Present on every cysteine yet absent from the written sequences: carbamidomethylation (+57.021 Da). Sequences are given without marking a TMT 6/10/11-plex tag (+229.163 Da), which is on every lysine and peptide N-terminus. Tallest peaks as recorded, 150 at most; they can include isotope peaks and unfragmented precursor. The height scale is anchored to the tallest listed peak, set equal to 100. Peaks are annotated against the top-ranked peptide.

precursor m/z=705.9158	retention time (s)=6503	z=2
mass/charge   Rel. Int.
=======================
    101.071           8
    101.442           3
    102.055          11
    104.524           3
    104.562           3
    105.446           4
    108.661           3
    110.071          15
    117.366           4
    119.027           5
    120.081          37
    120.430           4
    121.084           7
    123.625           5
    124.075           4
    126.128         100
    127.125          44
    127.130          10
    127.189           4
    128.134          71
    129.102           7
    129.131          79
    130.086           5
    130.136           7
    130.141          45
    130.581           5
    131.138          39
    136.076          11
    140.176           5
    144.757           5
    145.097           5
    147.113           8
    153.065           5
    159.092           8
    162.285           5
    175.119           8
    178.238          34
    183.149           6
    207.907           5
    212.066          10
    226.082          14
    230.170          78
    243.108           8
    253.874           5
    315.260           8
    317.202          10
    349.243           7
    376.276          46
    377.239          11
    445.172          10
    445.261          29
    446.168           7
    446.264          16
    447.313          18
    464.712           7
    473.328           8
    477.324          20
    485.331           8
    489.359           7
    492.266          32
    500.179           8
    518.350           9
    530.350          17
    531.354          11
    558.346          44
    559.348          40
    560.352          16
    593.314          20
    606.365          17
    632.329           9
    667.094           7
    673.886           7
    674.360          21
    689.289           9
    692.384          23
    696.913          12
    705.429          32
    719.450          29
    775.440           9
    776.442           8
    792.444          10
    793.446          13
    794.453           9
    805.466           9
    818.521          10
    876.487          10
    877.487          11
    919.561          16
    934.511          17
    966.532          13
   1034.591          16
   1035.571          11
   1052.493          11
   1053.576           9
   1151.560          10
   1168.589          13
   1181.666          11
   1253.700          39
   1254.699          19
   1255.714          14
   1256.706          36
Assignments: 376.276 is y1 | 477.324 is y2 | 606.365 is y3 | 719.450 is y4 | 818.521 is y5 | 919.561 is y6 | 1034.591 is y7 | 377.239 is b1 | 492.266 is b2 | 593.314 is b3 | 692.384 is b4 | 805.466 is b5 | 934.511 is b6 | 349.243 is a1 | 696.913 is precursor-H2O²⁺ | 102.055 is immonium E | 120.081 is immonium F | 230.170 is whole tag | 126.128 is reporter ion | 127.125 is reporter ion | 127.130 is reporter ion | 128.134 is reporter ion | 129.131 is reporter ion | 130.136 is reporter ion | 130.141 is reporter ion | 131.138 is reporter ion | 121.084 is immonium F isotope
Suggested sequence: FDTVLETK
ID confidence: very high, 99%
Mods: only the fixed ones
Elemental formula: C59[13C]8H109N11[15N]2O19
Calculated mass: 1409.8172 Da
Precursor error: -0.1 ppm
Explained intensity: 49%
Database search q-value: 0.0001
Protein: Lysosomal alpha-mannosidase (MAN2B1, O46432)
Protein positions: 731-738
Precursor neutral mass: 1409.817 Da
Order not fixed by the main ion series: none

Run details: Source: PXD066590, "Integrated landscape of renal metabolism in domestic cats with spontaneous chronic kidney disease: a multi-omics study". The sample was sourced from Felis catus. Proteolytic enzyme: trypsin. Which instrument? Orbitrap Fusion Lumos.